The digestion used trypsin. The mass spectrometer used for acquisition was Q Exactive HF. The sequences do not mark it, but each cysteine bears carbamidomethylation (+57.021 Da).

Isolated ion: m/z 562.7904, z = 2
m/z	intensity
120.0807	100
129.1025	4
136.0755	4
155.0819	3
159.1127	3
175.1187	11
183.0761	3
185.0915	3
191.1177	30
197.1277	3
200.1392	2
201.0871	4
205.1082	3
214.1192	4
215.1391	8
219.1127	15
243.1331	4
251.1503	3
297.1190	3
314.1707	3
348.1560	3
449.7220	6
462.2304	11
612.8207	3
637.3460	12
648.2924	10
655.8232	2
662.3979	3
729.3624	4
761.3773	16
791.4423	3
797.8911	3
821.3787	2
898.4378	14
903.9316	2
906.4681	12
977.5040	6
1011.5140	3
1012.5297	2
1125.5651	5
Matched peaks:
immonium F 120.0807
y1 175.1187
a2 191.1177
b2 219.1127
y5 662.3979
y6 791.4423
y7 906.4681
y8 977.5040
Rank 1: FADENFILR
Confidence: firm
Close rivals: none close
Mods: none | Chemical formula: C52H77N13O15 | Calculated monoisotopic mass: 1123.5662 Da | Precursor error: +0.0 ppm | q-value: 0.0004 | Measured neutral mass: 1123.566 Da